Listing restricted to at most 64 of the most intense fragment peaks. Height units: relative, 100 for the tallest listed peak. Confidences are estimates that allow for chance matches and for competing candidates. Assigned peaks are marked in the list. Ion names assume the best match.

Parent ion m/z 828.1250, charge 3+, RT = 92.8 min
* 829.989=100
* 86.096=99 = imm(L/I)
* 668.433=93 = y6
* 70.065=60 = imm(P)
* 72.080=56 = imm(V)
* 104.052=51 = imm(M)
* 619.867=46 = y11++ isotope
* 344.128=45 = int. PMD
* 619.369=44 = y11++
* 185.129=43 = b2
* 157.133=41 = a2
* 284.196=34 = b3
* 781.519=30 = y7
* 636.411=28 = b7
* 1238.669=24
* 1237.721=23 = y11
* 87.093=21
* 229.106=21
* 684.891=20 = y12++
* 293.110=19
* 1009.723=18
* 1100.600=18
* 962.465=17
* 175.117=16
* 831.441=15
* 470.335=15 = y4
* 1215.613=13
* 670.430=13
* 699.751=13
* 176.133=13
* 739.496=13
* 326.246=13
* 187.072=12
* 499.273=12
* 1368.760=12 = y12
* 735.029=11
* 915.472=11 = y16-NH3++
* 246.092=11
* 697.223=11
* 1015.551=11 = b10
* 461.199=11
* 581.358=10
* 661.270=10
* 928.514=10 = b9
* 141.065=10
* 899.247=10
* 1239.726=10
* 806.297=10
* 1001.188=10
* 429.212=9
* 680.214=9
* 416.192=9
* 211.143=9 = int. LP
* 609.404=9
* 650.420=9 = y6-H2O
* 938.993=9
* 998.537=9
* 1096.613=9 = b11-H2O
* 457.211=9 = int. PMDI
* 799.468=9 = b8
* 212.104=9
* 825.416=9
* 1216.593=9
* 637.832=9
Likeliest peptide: AIVPVGVYESVMPMDILPTPLLK
Posterior probability: 0.99
Measured neutral mass: 2481.353 Da

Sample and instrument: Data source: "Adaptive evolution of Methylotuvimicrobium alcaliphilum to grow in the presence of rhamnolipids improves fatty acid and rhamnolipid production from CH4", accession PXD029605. Source species: Methylotuvimicrobium alcaliphilum 20Z. Sample details: material: cells; medium: Pi medium with methane. Peptides were generated by digestion with trypsin. MS/MS acquired on 6550 iFunnel Q-TOF LC/MS.